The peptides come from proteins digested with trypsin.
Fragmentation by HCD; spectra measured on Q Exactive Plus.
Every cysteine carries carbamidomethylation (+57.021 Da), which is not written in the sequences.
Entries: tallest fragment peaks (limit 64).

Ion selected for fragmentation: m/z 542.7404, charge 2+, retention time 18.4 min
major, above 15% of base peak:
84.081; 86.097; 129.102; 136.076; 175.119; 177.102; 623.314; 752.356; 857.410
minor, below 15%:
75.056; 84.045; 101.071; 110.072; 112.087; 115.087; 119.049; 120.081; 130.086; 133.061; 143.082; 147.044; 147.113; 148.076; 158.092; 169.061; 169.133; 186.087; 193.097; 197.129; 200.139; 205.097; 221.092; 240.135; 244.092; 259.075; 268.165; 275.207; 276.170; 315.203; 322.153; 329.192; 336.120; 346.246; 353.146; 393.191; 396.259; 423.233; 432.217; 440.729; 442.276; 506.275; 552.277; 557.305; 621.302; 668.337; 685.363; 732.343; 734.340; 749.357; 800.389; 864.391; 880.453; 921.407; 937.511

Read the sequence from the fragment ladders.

Precursor m/z 542.7404 at 2+ works out to 1083.466 Da neutral mass.

y series from the C-terminal end, starting value H2O + H+ (19.018):
y1 175.119: +156.101 = R
y2 322.153: +147.034 = M(+15.99)
y3 393.191: +71.038 = A
y4 506.275: +113.084 = L/I
y5 621.302: +115.027 = D
y6 749.357: +128.055 = Q
y7 864.391: +115.034 = D
y8 921.407: +57.016 = G
From the final y ion to the full peptide (MH+): 163.07 = Y

b series, N-terminal end first, starting from the mass of a proton (1.007):
b2 221.092: +220.085 = tentatively G + Y, order unknown
b3 336.120: +115.028 = D

With a calculated mass of 1083.466 Da, YGDQDLAM(+15.99)R is the matched peptide. The masses do not tell L from I, so that choice is not read from the ladders.

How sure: 0.99
Matched peaks: 175.119 (y1); 322.153 (y2); 393.191 (y3); 506.275 (y4); 621.302 (y5); 749.357 (y6); 864.391 (y7); 921.407 (y8); 221.092 (b2); 336.120 (b3); 158.092 (y1-NH3); 329.192 (y3-CH4SO); 442.276 (y4-CH4SO); 557.305 (y5-CH4SO); 685.363 (y6-CH4SO); 800.389 (y7-CH4SO); 857.410 (y8-CH4SO); 193.097 (a2); 84.045 (imm. Q-NH3); 86.097 (imm. L/I); 101.071 (imm. Q); 112.087 (imm. R-NH3); 136.076 (imm. Y)